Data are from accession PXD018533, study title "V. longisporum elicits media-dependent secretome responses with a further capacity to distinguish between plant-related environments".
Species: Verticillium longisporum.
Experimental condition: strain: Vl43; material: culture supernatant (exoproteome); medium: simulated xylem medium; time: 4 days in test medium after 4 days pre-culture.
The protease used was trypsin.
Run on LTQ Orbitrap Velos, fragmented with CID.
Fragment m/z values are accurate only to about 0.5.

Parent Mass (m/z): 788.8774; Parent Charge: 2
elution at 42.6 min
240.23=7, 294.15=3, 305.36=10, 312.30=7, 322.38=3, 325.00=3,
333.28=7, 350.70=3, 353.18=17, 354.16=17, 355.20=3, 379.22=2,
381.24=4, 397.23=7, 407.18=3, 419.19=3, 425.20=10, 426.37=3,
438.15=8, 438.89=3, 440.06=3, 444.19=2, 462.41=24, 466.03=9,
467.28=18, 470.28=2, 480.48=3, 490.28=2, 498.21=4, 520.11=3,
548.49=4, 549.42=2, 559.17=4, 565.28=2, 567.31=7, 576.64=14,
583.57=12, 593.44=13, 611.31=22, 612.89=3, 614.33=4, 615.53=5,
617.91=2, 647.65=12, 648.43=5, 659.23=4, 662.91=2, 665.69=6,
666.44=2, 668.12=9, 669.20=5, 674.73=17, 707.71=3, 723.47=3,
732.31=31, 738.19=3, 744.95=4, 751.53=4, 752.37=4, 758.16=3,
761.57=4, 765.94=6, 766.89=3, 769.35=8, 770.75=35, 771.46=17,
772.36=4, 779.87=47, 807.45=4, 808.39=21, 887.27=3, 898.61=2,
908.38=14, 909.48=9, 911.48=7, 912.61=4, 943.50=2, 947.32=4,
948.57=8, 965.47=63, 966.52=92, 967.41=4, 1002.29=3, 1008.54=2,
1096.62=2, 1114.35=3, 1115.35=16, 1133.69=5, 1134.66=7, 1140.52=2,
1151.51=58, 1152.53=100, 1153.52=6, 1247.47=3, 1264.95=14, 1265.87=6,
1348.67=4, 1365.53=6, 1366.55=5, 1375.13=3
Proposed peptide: LPTIWGTC[+57.0215]AN[+0.9840]EGTR
Confidence in the match: 90%
Competing matches: LPTIWGTC[+57.0215]ANEGTR picked at isotope +1, probability 10%
Molecular formula: C67H105N19O23S | Calculated monoisotopic mass: 1575.7351 Da | Mass error: +3.2 ppm | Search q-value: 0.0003 | Precursor neutral mass: 1575.740 Da | Residues whose order the peaks leave open: P2-T3, C8-N10, G12-R14
Peak annotations (top candidate):
mz,ion
333.28,y3
462.41,y4
808.39,y7
966.52,y9
1152.53,y10
576.64,y10(2+)
732.31,y13(2+)
312.30,b3
425.20,b4
611.31,b5
668.12,b6
769.35,b7
1115.35,b10
444.19,y4-H2O
1247.47,y11-H2O
1348.67,y12-H2O
294.15,b3-H2O
407.18,b4-H2O
593.44,b5-H2O
751.53,b7-H2O
911.48,b8-H2O
397.23,a4
779.87,p-H2O(2+)
426.37,b4 iso1
669.20,b6 iso1
912.61,b8-H2O iso1
967.41,y9 iso1
1153.52,y10 iso1